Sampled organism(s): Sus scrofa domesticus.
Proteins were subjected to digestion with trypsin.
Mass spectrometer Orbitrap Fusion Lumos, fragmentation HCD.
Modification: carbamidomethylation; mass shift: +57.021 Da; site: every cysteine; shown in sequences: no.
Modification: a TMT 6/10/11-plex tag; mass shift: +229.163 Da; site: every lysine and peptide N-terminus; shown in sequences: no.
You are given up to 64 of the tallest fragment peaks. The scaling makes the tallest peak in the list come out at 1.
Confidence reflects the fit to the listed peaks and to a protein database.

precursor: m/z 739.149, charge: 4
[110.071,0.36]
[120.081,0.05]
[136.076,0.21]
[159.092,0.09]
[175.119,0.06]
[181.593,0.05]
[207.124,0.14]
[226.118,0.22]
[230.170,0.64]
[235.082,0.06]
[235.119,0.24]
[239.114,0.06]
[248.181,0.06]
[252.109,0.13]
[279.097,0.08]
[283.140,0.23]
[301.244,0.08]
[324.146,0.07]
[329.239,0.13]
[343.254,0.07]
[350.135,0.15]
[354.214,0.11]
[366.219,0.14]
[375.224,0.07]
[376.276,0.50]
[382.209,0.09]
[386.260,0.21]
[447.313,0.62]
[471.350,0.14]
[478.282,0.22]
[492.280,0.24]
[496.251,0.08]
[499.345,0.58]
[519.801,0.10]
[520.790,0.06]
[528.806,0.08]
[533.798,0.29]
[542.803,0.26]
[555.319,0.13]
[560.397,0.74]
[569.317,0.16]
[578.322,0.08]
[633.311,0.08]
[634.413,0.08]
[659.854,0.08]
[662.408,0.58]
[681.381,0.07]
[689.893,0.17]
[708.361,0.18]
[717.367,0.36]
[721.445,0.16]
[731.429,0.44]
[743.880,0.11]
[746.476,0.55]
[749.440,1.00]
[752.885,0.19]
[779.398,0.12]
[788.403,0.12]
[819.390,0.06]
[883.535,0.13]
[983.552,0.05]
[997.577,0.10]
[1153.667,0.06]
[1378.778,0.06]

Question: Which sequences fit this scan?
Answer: VGIYSPHTAYDAAPQGVNHWLAK
Match probability: 0.99

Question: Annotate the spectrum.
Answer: 376.276 is y1 | 447.313 is y2 | 560.397 is y3 | 746.476 is y4 | 883.535 is y5 | 997.577 is y6 | 366.219 is y7^3 | 1153.667 is y8 | 1378.778 is y10 | 689.893 is y10^2 | 329.239 is b1 | 386.260 is b2 | 499.345 is b3 | 662.408 is b4 | 749.440 is b5 | 983.552 is b7 | 492.280 is b7^2 | 542.803 is b8^2 | 578.322 is b9^2 | 659.854 is b10^2 | 717.367 is b11^2 | 752.885 is b12^2 | 788.403 is b13^2 | 681.381 is y10-17^2 | 731.429 is b5-18 | 533.798 is b8-18^2 | 569.317 is b9-18^2 | 708.361 is b11-18^2 | 743.880 is b12-18^2 | 779.398 is b13-18^2 | 301.244 is a1 | 471.350 is a3 | 634.413 is a4 | 721.445 is a5 | 207.124 is PH-28 internal | 226.118 is PQ internal | 235.119 is PH internal | 239.114 is HT internal | 252.109 is NH internal | 279.097 is YD internal | 283.140 is PQG internal | 324.146 is HW internal | 350.135 is AYD internal | 382.209 is PQGV internal | 496.251 is PQGVN internal | 633.311 is PQGVNH internal | 110.071 is imm(H) | 136.076 is imm(Y) | 159.092 is imm(W) | 230.170 is tag ion

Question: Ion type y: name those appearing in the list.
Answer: y1, y2, y3, y4, y5, y6, y7, y8 and y10.

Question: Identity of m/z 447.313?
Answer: m/z 447.313 is identified as y2, representing the last 2 residues (AK), charge 1+.

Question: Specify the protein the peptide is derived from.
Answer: NIF3-like protein 1 (NIF3L1, A0A8D1NX38), residues 186 to 208.